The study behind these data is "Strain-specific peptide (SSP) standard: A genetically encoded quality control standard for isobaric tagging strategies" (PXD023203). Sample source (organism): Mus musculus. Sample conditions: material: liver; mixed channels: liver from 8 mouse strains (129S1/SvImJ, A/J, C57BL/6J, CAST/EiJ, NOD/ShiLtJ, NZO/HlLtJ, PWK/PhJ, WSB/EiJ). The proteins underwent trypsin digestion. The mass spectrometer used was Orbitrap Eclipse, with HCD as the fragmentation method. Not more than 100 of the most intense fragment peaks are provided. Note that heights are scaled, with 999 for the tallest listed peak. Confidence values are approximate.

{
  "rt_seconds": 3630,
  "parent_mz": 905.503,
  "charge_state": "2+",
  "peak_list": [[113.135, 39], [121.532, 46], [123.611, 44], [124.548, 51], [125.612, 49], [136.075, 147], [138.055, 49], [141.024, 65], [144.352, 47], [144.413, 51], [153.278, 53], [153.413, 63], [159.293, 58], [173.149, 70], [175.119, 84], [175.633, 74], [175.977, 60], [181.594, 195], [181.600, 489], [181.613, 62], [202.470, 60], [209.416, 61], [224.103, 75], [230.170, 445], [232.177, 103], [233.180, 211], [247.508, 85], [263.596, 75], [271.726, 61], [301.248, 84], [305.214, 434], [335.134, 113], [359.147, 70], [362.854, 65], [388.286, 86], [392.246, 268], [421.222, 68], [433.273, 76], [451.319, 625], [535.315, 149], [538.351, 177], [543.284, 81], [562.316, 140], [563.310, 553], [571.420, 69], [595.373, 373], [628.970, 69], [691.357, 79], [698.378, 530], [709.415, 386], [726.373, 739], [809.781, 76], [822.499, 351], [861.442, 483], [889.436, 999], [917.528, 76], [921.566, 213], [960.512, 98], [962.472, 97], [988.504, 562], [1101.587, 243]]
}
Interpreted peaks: {"y1": 451.319, "y2": 538.351, "y3": 595.373, "y4": 709.415, "y5": 822.499, "y6": 921.566, "b1": 392.246, "b3": 563.310, "b4": 726.373, "b5": 889.436, "b6": 988.504, "b7": 1101.587, "a3": 535.315, "a4": 698.378, "a5": 861.442, "a6": 960.512, "internal GNY": 335.134, "Imm-Y": 136.075, "intact tag": 305.214}
Potential peptides:
1) [TMTpro]-SGNYYVLNGSK[TMTpro] [high, 99%]
Modified residues: a TMTpro tag on the N-terminus and a TMTpro tag on K11; Chemical formula: C69[13C]14H130N16[15N]4O24; Theoretical neutral mass: 1808.9918 Da; Explained intensity: 65%; Bond coverage: 9 of 10; Neutral mass: 1808.991 Da; Stretches of unproven order: G2-N3